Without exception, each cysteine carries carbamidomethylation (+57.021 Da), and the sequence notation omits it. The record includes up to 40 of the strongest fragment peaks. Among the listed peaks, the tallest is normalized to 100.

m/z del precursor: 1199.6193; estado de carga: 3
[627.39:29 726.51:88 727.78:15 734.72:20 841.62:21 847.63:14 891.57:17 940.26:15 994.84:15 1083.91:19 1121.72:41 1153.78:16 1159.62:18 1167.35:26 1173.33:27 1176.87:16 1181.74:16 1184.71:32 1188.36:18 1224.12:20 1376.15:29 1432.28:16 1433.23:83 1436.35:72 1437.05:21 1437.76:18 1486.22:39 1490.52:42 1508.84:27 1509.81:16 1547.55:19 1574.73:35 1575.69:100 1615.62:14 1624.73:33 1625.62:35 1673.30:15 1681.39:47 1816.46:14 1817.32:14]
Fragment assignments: -
Best candidate: no peptide assigned
Observed mass: 3595.836 Da

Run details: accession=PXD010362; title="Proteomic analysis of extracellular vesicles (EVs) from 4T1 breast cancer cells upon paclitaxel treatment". The sample analysed here came from Mus musculus. Source instrument: LTQ Orbitrap Elite. Expect fragment mass errors of up to 0.5 m/z.